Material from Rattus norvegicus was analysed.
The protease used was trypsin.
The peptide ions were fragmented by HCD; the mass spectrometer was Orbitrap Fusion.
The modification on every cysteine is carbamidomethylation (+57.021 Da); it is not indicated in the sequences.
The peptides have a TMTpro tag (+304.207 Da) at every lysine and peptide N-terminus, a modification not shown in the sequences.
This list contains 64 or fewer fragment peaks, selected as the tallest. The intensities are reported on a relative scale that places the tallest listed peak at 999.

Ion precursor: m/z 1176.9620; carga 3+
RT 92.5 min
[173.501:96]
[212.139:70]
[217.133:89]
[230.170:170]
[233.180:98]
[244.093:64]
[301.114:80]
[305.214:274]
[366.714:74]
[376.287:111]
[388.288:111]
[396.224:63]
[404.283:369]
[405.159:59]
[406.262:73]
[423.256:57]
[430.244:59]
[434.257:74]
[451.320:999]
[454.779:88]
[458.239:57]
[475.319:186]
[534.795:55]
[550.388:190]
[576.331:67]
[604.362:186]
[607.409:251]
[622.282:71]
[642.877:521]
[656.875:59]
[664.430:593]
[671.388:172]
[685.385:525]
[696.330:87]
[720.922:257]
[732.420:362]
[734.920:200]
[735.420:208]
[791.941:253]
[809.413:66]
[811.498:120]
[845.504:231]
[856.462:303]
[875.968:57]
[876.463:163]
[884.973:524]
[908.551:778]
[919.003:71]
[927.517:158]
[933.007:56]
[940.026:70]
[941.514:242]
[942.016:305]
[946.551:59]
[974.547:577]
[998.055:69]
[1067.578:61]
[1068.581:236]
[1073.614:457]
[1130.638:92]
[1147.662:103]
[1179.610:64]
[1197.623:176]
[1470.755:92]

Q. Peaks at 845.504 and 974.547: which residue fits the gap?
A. A gap of 129.043 fits glutamate (E), residue mass 129.043.

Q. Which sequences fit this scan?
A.
1. VAEQLEVGM(ox)VGVNEGLISSVECPFGGVK (probable)

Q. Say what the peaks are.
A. {"y(1)": 451.320, "y(6)": 908.551, "y(4)": 664.430, "b(6)": 974.547, "b(7)": 1073.614, "b(1)": 404.283, "b(4)": 732.420, "whole tag": 305.214, "y(3)": 607.409, "y(7)": 1068.581, "b(5)": 845.504, "y(2)": 550.388, "b(3)": 604.362, "b(2)": 475.319, "y(8)": 1197.623, "y(5)": 811.498, "a(1)": 376.287, "y(11)": 1470.755, "b(8)": 1130.638, "y(6)^2+": 454.779, "internal-NEG": 301.114, "y(8)-H2O": 1179.610, "internal-NE": 244.093, "a(6)": 946.551, "internal-CPF": 405.159, "internal-PFGGV": 458.239, "y(7)^2+": 534.795}

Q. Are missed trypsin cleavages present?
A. No missed sites.

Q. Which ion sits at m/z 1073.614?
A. m/z 1073.614 = b(7); the first 7 residues (VAEQLEV), charge 1+.

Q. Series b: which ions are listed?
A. b1, b2, b3, b4, b5, b6, b7 and b8.

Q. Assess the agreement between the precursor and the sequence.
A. The calculated m/z equals 1176.9573; accordingly, the error equals +4.0 ppm.